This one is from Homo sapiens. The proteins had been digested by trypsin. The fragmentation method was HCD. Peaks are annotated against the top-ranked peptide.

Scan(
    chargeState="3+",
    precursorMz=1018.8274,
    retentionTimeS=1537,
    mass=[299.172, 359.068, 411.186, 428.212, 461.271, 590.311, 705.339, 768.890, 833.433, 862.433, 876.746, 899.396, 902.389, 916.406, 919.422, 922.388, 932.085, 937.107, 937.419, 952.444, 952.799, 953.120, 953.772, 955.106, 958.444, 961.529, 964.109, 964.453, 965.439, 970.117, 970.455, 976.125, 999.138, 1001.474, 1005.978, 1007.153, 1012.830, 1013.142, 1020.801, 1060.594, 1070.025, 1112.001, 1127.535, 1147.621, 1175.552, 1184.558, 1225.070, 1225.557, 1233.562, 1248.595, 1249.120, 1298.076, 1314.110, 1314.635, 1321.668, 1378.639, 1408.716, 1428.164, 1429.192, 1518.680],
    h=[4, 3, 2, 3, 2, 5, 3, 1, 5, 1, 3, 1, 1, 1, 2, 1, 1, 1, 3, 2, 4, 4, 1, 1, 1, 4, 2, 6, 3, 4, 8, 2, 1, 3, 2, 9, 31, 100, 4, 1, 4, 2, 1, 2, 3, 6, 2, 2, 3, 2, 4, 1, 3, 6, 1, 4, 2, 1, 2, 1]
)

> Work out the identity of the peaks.
461.271 y(4) | 590.311 y(5) | 705.339 y(6) | 833.433 y(7) | 961.529 y(8) | 1060.594 y(9) | 1147.621 y(10) | 1321.668 y(12) | 1408.716 y(13) | 768.890 y(14)(2+) | 1005.978 y(18)(2+) | 1070.025 y(19)(2+) | 1127.535 y(20)(2+) | 1184.558 y(21)(2+) | 1248.595 y(22)(2+) | 1314.110 y(23)(2+) | 1378.639 y(24)(2+) | 1428.164 y(25)(2+) | 976.125 y(26)(3+) | 299.172 b(3) | 428.212 b(4) | 916.406 b(8) | 1518.680 b(13) | 1175.552 b(21)(2+) | 411.186 b(4)-NH3 | 899.396 b(8)-NH3 | 902.389 b(16)-NH3(2+) | 1012.830 prec-H2O(3+) | 1013.142 prec-NH3(3+)

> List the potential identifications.
1. QAVEMKNDKSEEEQSSSSVKKDETNVK	confident, 99%